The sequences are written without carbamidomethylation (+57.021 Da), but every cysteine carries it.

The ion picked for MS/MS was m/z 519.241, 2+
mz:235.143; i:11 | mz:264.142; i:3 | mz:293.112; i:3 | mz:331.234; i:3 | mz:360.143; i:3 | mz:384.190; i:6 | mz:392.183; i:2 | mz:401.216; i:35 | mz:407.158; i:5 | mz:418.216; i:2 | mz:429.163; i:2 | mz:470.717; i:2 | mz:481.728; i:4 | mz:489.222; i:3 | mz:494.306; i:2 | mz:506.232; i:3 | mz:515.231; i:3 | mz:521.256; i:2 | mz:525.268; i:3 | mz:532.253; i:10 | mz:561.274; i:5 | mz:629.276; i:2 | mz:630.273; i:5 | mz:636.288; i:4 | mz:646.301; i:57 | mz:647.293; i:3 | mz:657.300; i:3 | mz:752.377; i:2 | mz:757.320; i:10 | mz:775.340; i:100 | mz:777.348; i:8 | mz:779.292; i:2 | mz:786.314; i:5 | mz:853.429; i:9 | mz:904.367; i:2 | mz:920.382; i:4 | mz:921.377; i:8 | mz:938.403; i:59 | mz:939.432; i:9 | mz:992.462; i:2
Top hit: VYENMPER
ID confidence: 99%
Formula: C44H68N12O15S
Matched intensity: 78%
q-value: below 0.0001
Protein match: Aconitate hydratase A (SAMN05444388_11334, A0A1M5U8C6)
Protein positions: 11-18
Order taken from the database: P6-R8
Fragment annotation:
| m/z | ion |
|---|---|
| 401.216 | y3 |
| 532.253 | y4 |
| 646.301 | y5 |
| 775.340 | y6 |
| 938.403 | y7 |
| 392.183 | b3 |
| 506.232 | b4 |
| 384.190 | y3-NH3 |
| 515.231 | y4-NH3 |
| 629.276 | y5-NH3 |
| 757.320 | y6-H2O |
| 920.382 | y7-H2O |
| 921.377 | y7-NH3 |
| 235.143 | a2 |
| 293.112 | internal YE |
| 407.158 | internal YEN |

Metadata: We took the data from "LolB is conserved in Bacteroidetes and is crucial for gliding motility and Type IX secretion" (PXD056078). Derived from Flavobacterium johnsoniae. The digest was prepared with trypsin. Run on timsTOF Pro.